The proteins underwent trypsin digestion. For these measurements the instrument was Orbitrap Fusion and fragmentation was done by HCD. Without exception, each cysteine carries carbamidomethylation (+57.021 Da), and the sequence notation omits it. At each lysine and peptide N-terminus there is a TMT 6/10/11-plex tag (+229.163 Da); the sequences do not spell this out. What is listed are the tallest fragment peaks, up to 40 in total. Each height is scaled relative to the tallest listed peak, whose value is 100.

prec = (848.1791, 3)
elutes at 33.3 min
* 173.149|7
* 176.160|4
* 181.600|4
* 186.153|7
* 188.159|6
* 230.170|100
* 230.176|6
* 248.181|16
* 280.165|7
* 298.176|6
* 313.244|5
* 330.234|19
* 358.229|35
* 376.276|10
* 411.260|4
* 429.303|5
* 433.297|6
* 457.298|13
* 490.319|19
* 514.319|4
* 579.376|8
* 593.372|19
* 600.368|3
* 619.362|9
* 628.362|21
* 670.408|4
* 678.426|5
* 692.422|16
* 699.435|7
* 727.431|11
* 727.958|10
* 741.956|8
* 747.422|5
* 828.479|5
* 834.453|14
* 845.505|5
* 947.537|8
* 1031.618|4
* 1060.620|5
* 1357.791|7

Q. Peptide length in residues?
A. A total of 18 residues.

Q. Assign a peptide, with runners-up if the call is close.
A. QVGNVTKPTVIISQEGGK (0.99)

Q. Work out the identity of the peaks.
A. 230.170 (intact tag) | 358.229 (b1) | 628.362 (b4) | 330.234 (a1) | 593.372 (b7++) | 490.319 (y3) | 692.422 (b9++) | 834.453 (y6) | 457.298 (b2) | 727.431 (b5) | 376.276 (y1) | 619.362 (y4) | 741.956 (b10++) | 947.537 (y7) | 699.435 (a5) | 1357.791 (y11) | 280.165 (int(PTV-H2O)) | 433.297 (y2) | 298.176 (int(PTV)) | 1060.620 (y8) | 828.479 (b6) | 747.422 (y5) | 429.303 (a2) | 514.319 (b3) | 411.260 (int(PTVI)) | 600.368 (a4)